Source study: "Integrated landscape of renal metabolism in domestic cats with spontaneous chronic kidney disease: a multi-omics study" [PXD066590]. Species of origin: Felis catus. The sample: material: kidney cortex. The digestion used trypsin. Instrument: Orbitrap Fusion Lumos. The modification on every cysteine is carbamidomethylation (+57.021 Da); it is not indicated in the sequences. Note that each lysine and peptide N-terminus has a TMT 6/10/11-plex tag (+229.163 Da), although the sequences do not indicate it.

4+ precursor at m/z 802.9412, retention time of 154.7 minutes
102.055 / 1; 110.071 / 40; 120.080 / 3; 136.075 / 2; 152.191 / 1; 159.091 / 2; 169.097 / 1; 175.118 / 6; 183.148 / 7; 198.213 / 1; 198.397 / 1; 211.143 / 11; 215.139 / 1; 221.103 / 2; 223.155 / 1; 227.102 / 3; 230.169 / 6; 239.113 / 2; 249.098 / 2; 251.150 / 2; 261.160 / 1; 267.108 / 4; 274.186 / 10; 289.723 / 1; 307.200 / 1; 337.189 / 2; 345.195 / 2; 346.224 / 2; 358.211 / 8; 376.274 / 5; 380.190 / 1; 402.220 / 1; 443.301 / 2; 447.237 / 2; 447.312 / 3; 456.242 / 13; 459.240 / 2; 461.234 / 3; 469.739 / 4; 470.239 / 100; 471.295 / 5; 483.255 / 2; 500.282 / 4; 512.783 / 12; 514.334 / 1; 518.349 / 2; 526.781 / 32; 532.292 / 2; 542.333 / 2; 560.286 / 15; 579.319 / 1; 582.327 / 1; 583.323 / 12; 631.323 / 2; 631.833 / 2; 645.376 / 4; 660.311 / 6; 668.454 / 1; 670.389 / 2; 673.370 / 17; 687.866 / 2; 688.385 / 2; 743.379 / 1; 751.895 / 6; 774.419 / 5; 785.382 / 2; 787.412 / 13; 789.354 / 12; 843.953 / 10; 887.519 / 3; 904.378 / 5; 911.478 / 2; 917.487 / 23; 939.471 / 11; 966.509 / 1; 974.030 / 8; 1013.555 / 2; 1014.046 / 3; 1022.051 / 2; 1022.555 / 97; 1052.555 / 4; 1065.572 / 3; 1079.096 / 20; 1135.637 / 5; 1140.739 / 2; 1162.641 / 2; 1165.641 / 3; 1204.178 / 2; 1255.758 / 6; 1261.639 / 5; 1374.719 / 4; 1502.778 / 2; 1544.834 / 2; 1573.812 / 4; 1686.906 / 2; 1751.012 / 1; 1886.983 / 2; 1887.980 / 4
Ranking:
- DNTIEHLLPLFLAQLKDECPEVR: confident
Mods: only the fixed ones
Elemental formula: C138[13C]8H236N34[15N]2O42S
Calculated monoisotopic mass: 3207.7368 Da
Precursor error: -0.3 ppm
Backbone bonds with an ion: 21 of 22
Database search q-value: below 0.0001
Protein: Protein phosphatase 2 scaffold subunit Aalpha (PPP2R1A, A0ABI8AHM3)
Protein positions: 359-381
Taxon: Felis catus
Residues whose order the peaks leave open: P20-E21
Matched peaks: 175.118 -> y1; 274.186 -> y2; 500.282 -> y4; 660.311 -> y5; 789.354 -> y6; 904.378 -> y7; 1261.639 -> y8; 631.323 -> y8(2+); 1374.719 -> y9; 687.866 -> y9(2+); 1502.778 -> y10; 751.895 -> y10(2+); 1573.812 -> y11; 787.412 -> y11(2+); 1686.906 -> y12; 843.953 -> y12(2+); 917.487 -> y13(2+); 974.030 -> y14(2+); 1022.555 -> y15(2+); 1079.096 -> y16(2+); 1135.637 -> y17(2+); 1204.178 -> y18(2+); 345.195 -> b1; 459.240 -> b2; 560.286 -> b3; 673.370 -> b4; 939.471 -> b6; 470.239 -> b6(2+); 1052.555 -> b7; 526.781 -> b7(2+); 1165.641 -> b8; 583.323 -> b8(2+); 688.385 -> b10(2+); 483.255 -> y4-NH3; 743.379 -> y10-NH3(2+); 1013.555 -> y15-H2O(2+); 1014.046 -> y15-NH3(2+); 785.382 -> b5-NH3; 461.234 -> b6-H2O(2+); 532.292 -> a3; 645.376 -> a4; 911.478 -> a6; 183.148 -> LP-CO internal; 211.143 -> LP internal; 215.139 -> TI internal; 223.155 -> HL-CO internal; 227.102 -> PE internal; 239.113 -> EH-CO internal; 249.098 -> EH-H2O internal; 251.150 -> HL internal; 261.160 -> LF internal; 267.108 -> EH internal; 358.211 -> PLF internal; 380.190 -> IEH internal; 471.295 -> LPLF internal; 542.333 -> PLFLA internal; 670.389 -> PLFLAQ internal; 102.055 -> E immonium; 110.071 -> H immonium; 120.080 -> F immonium; 230.169 -> cleaved tag